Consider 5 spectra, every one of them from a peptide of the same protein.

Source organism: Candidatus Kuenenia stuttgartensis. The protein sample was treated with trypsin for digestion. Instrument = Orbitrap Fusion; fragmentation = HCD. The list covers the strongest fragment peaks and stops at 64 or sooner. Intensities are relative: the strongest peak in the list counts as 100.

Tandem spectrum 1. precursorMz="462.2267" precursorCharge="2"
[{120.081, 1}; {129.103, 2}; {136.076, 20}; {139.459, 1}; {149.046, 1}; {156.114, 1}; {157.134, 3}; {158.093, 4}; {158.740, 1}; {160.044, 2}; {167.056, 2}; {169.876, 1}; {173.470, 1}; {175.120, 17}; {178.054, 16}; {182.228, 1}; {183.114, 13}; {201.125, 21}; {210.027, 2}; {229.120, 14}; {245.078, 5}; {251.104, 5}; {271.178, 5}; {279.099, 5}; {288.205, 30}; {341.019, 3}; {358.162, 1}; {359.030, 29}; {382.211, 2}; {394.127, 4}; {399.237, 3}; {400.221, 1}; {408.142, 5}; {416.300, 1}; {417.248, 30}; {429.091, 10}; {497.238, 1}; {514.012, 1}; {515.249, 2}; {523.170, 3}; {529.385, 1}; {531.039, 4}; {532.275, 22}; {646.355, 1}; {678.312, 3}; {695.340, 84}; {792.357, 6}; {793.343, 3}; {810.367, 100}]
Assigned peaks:
175.12: y1 +R
288.21: y2 +L
417.25: y3 +E
532.28: y4 +D
695.34: y5 +Y
810.37: y6 +D
229.12: b2 +ID
158.09: y1-NH3
271.18: y2-NH3
399.24: y3-H2O
400.22: y3-NH3
515.25: y4-NH3
678.31: y5-NH3
792.36: y6-H2O
793.34: y6-NH3
201.13: a2
245.08: int DE
251.10: int DY-CO
279.10: int DY
358.16: int DEL
394.13: int DYD
408.14: int YDE
523.17: int DYDE
136.08: imm(Y)
Proposed peptide: IDYDELR
Assignment confidence: 0.99

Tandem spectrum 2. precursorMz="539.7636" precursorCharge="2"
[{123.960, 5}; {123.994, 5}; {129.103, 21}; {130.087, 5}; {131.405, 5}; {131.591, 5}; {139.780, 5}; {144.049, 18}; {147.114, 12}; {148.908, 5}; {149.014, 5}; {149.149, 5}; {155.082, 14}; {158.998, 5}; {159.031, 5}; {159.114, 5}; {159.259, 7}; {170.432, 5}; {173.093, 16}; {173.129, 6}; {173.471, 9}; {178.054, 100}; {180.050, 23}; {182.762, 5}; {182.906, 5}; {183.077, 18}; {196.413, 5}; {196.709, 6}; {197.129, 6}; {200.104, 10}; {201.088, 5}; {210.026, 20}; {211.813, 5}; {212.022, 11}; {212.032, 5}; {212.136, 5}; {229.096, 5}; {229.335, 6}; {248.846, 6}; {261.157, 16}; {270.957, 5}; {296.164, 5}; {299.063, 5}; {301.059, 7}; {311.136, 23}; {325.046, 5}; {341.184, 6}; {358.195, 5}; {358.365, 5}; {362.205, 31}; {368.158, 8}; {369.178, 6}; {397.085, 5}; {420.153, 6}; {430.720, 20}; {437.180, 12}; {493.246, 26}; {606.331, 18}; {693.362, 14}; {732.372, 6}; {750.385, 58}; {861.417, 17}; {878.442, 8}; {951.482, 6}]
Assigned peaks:
147.11: y1 +K
261.16: y2 +N
362.21: y3 +T
493.25: y4 +M
606.33: y5 +L
693.36: y6 +S
750.39: y7 +G
878.44: y8 +Q
201.09: b2 +EA
129.10: y1-H2O
130.09: y1-NH3
732.37: y7-H2O
861.42: y8-NH3
430.72: y8-H2O^2+
183.08: b2-H2O
311.14: b3-H2O
368.16: b4-H2O
173.09: a2
200.10: int AQ
Proposed peptide: EAQGSLMTNK
Assignment confidence: 0.99

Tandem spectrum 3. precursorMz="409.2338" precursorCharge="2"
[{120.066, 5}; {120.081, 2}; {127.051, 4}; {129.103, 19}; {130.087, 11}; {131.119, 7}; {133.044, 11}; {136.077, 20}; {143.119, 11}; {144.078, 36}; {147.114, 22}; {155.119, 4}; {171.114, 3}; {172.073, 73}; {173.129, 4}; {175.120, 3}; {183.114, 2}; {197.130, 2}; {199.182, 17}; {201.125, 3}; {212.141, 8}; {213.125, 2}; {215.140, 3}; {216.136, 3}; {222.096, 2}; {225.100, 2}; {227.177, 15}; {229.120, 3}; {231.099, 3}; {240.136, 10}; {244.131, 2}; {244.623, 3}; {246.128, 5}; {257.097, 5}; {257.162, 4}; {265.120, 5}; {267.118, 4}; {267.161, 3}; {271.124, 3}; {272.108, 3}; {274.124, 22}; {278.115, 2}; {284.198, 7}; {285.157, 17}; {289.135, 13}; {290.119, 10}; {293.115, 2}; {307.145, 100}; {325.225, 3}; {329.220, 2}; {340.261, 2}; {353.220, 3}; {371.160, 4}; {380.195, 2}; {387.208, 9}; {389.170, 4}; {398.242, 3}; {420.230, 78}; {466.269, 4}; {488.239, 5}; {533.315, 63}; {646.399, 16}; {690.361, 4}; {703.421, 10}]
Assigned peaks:
147.11: y1 +K
307.15: y2 +C(+57.02)
420.23: y3 +L
533.32: y4 +I
267.16: y4^2+
646.40: y5 +L
703.42: y6 +G
172.07: b2 +(+57.02)-GG
285.16: b3 +L
398.24: b4 +I
129.10: y1-H2O
130.09: y1-NH3
289.14: y2-H2O
290.12: y2-NH3
144.08: a2
257.16: a3
143.12: int GL-CO
171.11: int GL
199.18: int LI-CO
227.18: int LI
246.13: int LC(+57.02)-CO
274.12: int LC(+57.02)
284.20: int GLI
340.26: int LIL
387.21: int ILC(+57.02)
133.04: imm(C(cam))
Proposed peptide: (+57.02)-GGLILC(+57.02)K
Assignment confidence: 0.90

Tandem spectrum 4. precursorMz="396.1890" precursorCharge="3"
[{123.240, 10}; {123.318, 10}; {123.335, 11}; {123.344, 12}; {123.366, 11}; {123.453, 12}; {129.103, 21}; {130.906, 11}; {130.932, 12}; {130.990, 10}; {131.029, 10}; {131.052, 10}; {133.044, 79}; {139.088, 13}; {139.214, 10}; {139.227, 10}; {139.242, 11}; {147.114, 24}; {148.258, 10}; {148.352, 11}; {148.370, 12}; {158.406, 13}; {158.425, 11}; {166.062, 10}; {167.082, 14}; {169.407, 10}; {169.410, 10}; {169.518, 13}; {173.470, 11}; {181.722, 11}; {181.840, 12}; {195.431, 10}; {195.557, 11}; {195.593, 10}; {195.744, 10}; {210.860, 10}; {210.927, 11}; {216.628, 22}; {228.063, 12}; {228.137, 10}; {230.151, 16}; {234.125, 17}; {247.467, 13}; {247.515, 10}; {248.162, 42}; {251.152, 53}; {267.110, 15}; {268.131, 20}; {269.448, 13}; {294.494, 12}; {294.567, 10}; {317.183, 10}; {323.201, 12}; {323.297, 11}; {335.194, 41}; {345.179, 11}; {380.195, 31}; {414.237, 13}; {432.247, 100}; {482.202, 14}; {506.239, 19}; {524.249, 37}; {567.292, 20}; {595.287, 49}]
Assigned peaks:
147.11: y1 +K
248.16: y2 +T
335.19: y3 +S
432.25: y4 +P
216.63: y4^2+
251.15: b2 +LH
380.20: b3 +E
524.25: b5 +SG
595.29: b6 +A
129.10: y1-H2O
230.15: y2-H2O
317.18: y3-H2O
414.24: y4-H2O
506.24: b5-H2O
567.29: a6
267.11: int HE
133.04: imm(C(cam))
Proposed peptide: LHESGAC(+57.02)PSTK
Assignment confidence: 0.99

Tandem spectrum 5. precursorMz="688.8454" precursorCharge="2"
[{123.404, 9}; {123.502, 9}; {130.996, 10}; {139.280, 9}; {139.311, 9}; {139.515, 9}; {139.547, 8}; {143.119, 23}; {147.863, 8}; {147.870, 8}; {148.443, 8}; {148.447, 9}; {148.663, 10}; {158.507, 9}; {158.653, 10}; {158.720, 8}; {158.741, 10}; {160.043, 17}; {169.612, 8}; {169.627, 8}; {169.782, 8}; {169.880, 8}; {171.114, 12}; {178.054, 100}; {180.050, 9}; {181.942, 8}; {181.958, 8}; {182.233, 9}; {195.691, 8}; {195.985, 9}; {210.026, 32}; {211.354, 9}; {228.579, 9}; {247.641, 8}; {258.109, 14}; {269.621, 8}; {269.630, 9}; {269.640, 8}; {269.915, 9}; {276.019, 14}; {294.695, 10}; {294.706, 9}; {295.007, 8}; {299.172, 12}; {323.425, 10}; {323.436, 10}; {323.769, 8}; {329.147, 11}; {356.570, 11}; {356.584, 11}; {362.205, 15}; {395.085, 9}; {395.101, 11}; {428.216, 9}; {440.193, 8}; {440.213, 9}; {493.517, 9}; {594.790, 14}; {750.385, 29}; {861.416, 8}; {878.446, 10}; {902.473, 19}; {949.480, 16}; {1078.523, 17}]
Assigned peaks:
362.21: y3 +TNK
750.39: y7
878.45: y8 +Q
949.48: y9 +A
1078.52: y10 +E
171.11: b2 +AV
299.17: b3 +Q
428.22: b4 +E
861.42: y8-NH3
594.79: y11-H2O^2+
143.12: a2
329.15: int QEA
Proposed peptide: AVQEAQGSLMTNK
Assignment confidence: 0.99

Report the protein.
Serine hydroxymethyltransferase (glyA, A0A2C9CE24, Kuenenia stuttgartiensis).

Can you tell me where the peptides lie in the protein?
AVQEAQGSLMTNK (38-50), EAQGSLMTNK (41-50), IDYDELR (150-156), GGLILCK (233-239), LHESGACPSTK (409-419).

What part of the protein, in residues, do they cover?
They cover 38 of 419 residues (9%).